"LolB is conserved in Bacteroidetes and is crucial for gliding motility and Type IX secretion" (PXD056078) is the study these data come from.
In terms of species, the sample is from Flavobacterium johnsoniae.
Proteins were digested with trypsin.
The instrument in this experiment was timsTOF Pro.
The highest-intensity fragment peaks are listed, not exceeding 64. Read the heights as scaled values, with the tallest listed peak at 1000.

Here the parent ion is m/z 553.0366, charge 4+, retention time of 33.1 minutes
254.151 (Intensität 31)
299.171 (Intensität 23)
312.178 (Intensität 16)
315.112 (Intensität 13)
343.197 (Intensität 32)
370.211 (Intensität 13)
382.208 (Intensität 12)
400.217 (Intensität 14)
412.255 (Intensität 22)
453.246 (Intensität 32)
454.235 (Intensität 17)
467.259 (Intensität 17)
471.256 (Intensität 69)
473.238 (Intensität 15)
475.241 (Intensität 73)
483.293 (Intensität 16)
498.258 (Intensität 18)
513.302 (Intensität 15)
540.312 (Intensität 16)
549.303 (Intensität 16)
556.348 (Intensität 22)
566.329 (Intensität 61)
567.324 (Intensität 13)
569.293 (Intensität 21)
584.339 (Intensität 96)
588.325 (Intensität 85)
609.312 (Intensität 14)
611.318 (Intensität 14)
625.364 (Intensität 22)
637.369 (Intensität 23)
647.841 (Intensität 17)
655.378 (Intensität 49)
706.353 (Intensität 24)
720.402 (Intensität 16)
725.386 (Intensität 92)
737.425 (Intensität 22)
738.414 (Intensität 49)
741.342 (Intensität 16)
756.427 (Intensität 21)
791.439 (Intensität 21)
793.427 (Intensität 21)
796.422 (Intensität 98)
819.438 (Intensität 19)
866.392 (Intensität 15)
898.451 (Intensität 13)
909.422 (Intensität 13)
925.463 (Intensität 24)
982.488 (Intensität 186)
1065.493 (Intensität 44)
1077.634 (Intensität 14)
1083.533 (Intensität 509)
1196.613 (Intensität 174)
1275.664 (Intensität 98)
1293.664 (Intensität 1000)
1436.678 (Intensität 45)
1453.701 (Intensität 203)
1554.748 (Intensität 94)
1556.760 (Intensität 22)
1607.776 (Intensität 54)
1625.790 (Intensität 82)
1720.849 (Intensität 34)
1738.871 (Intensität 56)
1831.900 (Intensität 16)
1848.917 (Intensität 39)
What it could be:
- ATVAQIATC(+57.02)PITGEAHLYHR | 99%
Mods: carbamidomethylation on C9; Elemental formula: C96H153N29O29S; Theoretical neutral mass: 2208.1110 Da; Precursor mass error: +2.9 ppm; Explained intensity: 88%; Cleavages seen: 15 of 19; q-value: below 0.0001; From protein: Large ribosomal subunit protein bL32 (rpmF, A5FM90); Position in protein: 22-41; Taxon: Flavobacterium johnsoniae; Residues the ladder does not order: A1-A4, H19-R20
Fragment assignments:
254.151: b3-H2O
299.171: VAQ internal
312.178: y2
343.197: b4
400.217: TVAQ internal
412.255: VAQI internal
453.246: b5-H2O
471.256: b5
475.241: y3
498.258: PITGE internal
556.348: a6
566.329: b6-H2O
569.293: PITGEA internal
584.339: b6
588.325: y4
637.369: b7-H2O
655.378: b7
725.386: y5
738.414: b8-H2O
756.427: b8
796.422: y6
898.451: b9-H2O
925.463: y7
982.488: y8
1083.533: y9
1196.613: y10
1275.664: y11-H2O
1293.664: y11
1436.678: y12-NH3
1453.701: y12
1554.748: y13
1607.776: y14-H2O
1625.790: y14
1720.849: y15-H2O
1738.871: y15
1848.917: y16-H2O